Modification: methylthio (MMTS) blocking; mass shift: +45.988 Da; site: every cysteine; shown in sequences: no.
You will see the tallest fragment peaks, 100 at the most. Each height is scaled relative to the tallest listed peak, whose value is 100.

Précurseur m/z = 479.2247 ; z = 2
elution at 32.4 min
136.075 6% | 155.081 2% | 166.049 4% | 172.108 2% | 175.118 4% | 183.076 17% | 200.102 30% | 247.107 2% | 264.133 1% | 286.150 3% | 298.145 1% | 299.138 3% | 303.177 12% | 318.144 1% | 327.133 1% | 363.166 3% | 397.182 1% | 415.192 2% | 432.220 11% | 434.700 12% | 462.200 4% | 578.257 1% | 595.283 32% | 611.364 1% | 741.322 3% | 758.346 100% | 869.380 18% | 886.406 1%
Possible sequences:
  AQYYEQR	confident
Mods: none
Chemical formula: C42H60N12O14
Monoisotopic mass: 956.4352 Da
Backbone bonds with an ion: 6 of 6
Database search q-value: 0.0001
Measured neutral mass: 956.435 Da
Termini: one end was not made by the enzyme
Peak labels: Y immonium = 136.08 | a2 = 172.11 | y1 = 175.12 | b2-NH3 = 183.08 | b2 = 200.10 | y2-NH3 = 286.15 | y4²⁺ = 298.15 | int. YY-CO = 299.14 | y2 = 303.18 | int. YY = 327.13 | b3 = 363.17 | y3-NH3 = 415.19 | y3 = 432.22 | y6-H2O²⁺ = 434.70 | y4-NH3 = 578.26 | y4 = 595.28 | y5-NH3 = 741.32 | y5 = 758.35 | y6-NH3 = 869.38 | y6 = 886.41

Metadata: Peptides were produced with trypsin as the protease. The peptides were measured on LTQ Orbitrap Elite.